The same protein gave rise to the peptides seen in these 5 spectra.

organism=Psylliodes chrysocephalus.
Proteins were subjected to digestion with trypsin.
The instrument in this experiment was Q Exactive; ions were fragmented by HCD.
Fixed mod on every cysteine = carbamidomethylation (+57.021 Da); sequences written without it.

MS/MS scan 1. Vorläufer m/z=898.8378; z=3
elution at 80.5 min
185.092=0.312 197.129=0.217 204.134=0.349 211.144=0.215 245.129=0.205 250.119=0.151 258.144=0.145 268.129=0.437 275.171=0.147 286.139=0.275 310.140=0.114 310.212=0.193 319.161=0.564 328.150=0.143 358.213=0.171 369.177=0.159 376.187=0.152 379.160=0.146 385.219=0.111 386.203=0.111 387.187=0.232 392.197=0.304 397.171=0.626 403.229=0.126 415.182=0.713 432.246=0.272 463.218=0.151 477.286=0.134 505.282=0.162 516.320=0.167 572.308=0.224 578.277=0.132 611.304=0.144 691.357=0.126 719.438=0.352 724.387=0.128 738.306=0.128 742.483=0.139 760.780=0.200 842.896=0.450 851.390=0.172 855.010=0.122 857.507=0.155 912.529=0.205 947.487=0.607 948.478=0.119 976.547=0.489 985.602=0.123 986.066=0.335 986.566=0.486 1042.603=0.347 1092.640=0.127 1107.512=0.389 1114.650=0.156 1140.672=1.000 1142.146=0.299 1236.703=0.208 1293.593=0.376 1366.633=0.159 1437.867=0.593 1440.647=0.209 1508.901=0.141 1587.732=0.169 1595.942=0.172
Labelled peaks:
| m/z | ion |
|---|---|
| 185.09 | b2 |
| 197.13 | int PV |
| 211.14 | int PL |
| 258.14 | a3 |
| 268.13 | b3-H2O |
| 275.17 | y2 |
| 286.14 | b3 |
| 310.14 | int PTE-H2O |
| 310.21 | int PVL |
| 328.15 | int PTE |
| 376.19 | int LFD |
| 385.22 | y3-H2O |
| 386.20 | y3-NH3 |
| 387.19 | a4 |
| 397.17 | b4-H2O |
| 403.23 | y3 |
| 415.18 | b4 |
| 463.22 | int FDLS |
| 516.32 | y4 |
| 572.31 | int PVLFD |
| 611.30 | b6 |
| 719.44 | y12++ |
| 724.39 | b7 |
| 742.48 | y6 |
| 855.01 | y15++ |
| 857.51 | y7 |
| 912.53 | y16++ |
| 985.60 | y8 |
| 986.07 | y17++ |
| 986.57 | y17++ iso1 |
| 1042.60 | y18++ |
| 1114.65 | y9 |
| 1140.67 | y20++ |
| 1437.87 | y12 |
| 1508.90 | y13 |
| 1595.94 | y14 |
Ranking:
  SPTEPVLFDLSAPLLEKDLLLQQK (prob. 99%)

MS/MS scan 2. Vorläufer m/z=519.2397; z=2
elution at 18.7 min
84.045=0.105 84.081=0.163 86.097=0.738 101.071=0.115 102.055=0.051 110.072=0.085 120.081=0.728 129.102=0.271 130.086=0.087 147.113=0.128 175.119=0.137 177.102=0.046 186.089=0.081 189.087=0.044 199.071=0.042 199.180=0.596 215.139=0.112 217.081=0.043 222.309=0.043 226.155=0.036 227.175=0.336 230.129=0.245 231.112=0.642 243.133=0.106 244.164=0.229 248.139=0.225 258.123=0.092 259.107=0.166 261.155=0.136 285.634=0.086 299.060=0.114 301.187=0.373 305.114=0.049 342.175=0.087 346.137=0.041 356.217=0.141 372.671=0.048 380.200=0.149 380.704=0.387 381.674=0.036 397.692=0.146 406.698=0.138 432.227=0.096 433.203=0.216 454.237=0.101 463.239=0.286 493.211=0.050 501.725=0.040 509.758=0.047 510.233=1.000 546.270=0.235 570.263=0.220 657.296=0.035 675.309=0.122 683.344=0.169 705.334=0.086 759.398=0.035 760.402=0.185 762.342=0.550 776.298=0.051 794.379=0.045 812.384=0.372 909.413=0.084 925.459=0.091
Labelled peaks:
| m/z | ion |
|---|---|
| 84.05 | imm(E-H2O) |
| 84.08 | imm(K-NH3) |
| 101.07 | a1 |
| 102.06 | imm(E) |
| 120.08 | imm(F) |
| 129.10 | y1-H2O |
| 130.09 | y1-NH3 |
| 147.11 | y1 |
| 226.16 | y2-H2O |
| 244.16 | y2 |
| 248.14 | a2 |
| 258.12 | b2-H2O |
| 259.11 | b2-NH3 |
| 301.19 | y3 |
| 346.14 | b3-NH3 |
| 372.67 | y7-H2O++ |
| 381.67 | y7++ |
| 432.23 | y4 |
| 510.23 | precursor-H2O++ |
| 546.27 | y5 |
| 657.30 | y6-H2O |
| 675.31 | y6 |
| 762.34 | y7 |
| 776.30 | b7-H2O |
| 909.41 | y8 |
Ranking:
  QFSENMGPK (prob. 99%)

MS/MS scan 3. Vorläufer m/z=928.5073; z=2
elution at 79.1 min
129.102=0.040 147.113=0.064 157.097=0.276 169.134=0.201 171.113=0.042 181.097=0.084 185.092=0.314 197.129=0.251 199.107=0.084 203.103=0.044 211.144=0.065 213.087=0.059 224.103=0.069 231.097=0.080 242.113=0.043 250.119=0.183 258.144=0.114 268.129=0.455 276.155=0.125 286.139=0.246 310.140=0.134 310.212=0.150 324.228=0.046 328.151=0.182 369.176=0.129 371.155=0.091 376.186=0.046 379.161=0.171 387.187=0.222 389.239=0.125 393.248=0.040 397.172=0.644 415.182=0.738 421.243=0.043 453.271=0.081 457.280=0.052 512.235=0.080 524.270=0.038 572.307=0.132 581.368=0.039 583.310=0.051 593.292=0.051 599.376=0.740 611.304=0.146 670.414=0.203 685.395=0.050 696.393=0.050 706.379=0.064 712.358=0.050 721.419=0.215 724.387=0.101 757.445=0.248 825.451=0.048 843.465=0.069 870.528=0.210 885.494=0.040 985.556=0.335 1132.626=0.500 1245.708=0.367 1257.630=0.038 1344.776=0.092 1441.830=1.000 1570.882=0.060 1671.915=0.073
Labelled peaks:
| m/z | ion |
|---|---|
| 129.10 | y1-H2O |
| 147.11 | y1 |
| 157.10 | a2 |
| 169.13 | int PV-CO |
| 171.11 | int PT-CO |
| 181.10 | int PT-H2O |
| 185.09 | b2 |
| 197.13 | int PV |
| 199.11 | int PT |
| 203.10 | int TE-CO |
| 211.14 | int PL |
| 213.09 | int TE-H2O |
| 231.10 | int TE |
| 258.14 | a3 |
| 268.13 | b3-H2O |
| 276.16 | y2 |
| 286.14 | b3 |
| 310.14 | int PTE-H2O |
| 310.21 | int PVL |
| 324.23 | int PLL |
| 328.15 | int PTE |
| 376.19 | int LFD |
| 387.19 | a4 |
| 389.24 | y3 |
| 397.17 | b4-H2O |
| 415.18 | b4 |
| 453.27 | int PLLE |
| 457.28 | int PVLF |
| 512.24 | b5 |
| 524.27 | int PTEPV |
| 572.31 | int PVLFD |
| 581.37 | y5-H2O |
| 583.31 | a6 |
| 593.29 | b6-H2O |
| 599.38 | y5 |
| 611.30 | b6 |
| 670.41 | y6 |
| 685.40 | int PVLFDL |
| 696.39 | a7 |
| 706.38 | b7-H2O |
| 721.42 | y13++ |
| 724.39 | b7 |
| 757.45 | y7 |
| 870.53 | y8 |
| 985.56 | y9 |
| 1132.63 | y10 |
| 1245.71 | y11 |
| 1257.63 | b12 |
| 1344.78 | y12 |
| 1441.83 | y13 |
| 1570.88 | y14 |
| 1671.92 | y15 |
Ranking:
  SPTEPVLFDLSAPLLEK (prob. 99%)

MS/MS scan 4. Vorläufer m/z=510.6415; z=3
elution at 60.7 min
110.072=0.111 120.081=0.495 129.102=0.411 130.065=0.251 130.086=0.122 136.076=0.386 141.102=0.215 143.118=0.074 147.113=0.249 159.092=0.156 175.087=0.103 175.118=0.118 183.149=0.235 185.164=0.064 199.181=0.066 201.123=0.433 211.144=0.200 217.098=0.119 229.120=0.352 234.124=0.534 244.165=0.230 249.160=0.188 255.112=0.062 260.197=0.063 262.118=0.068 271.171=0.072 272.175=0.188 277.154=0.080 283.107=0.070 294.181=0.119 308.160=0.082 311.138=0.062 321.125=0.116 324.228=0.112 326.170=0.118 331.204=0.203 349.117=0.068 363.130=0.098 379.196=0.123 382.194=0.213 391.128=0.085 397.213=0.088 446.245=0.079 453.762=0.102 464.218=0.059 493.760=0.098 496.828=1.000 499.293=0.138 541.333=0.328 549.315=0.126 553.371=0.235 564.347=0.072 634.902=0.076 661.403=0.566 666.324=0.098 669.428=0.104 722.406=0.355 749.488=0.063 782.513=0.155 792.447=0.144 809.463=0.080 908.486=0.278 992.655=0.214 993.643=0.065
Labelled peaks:
| m/z | ion |
|---|---|
| 120.08 | imm(F) |
| 129.10 | y1-H2O |
| 130.09 | y1-NH3 |
| 136.08 | imm(Y) |
| 147.11 | y1 |
| 234.12 | a2 |
| 244.17 | y2 |
| 262.12 | b2 |
| 271.17 | y5++ |
| 324.23 | int LPL |
| 496.83 | y9++ |
| 541.33 | y5 |
| 553.37 | y10++ |
| 634.90 | y11++ |
| 669.43 | y6 |
| 782.51 | y7 |
| 992.66 | y9 |
Ranking:
  NFYLPLLKPLSPK (prob. 99%)

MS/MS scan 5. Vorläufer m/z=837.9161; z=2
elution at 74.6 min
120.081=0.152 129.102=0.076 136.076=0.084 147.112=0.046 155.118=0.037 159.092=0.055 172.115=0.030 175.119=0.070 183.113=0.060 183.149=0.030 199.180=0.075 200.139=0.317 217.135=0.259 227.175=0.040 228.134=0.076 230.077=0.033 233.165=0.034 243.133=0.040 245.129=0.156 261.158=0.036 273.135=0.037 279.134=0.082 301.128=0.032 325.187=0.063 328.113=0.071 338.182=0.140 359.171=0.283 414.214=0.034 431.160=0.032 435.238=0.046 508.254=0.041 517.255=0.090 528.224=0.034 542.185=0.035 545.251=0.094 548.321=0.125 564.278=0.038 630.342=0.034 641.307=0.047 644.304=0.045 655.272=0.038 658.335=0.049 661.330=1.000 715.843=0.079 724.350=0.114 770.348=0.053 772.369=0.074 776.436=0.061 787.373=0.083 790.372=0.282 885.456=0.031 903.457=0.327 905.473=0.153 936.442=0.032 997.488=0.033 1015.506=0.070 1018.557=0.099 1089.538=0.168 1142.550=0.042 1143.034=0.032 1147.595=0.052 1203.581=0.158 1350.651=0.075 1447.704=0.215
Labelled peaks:
| m/z | ion |
|---|---|
| 120.08 | imm(F) |
| 136.08 | imm(Y) |
| 159.09 | imm(W) |
| 175.12 | y1 |
| 200.14 | a2 |
| 217.14 | int PF-CO |
| 228.13 | b2 |
| 243.13 | int LE |
| 245.13 | int PF |
| 273.14 | int NW-CO |
| 301.13 | int NW |
| 325.19 | b3 |
| 338.18 | y2 |
| 359.17 | int PFN |
| 414.21 | int NWL |
| 545.25 | int PFNW |
| 564.28 | y4 |
| 644.30 | y5-NH3 |
| 658.34 | int PFNWL |
| 661.33 | y5 |
| 715.84 | y11-NH3++ |
| 724.35 | y11++ |
| 772.37 | b6 |
| 787.37 | int PFNWLE |
| 790.37 | y6 |
| 885.46 | b7 |
| 903.46 | y7 |
| 997.49 | b8-NH3 |
| 1089.54 | y8 |
| 1203.58 | y9 |
| 1350.65 | y10 |
| 1447.70 | y11 |
Ranking:
  NLPFNWLEPPEYR (prob. 99%)

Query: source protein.
Uncharacterized protein (PSYICH_LOCUS10994, A0A9P0D3R4).

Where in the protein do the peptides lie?
NFYLPLLKPLSPK (22-34), QFSENMGPK (479-487), SPTEPVLFDLSAPLLEK (516-532), SPTEPVLFDLSAPLLEKDLLLQQK (516-539), NLPFNWLEPPEYR (618-630).

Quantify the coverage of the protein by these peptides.
They cover 9% of the protein, 59 of its 648 residues.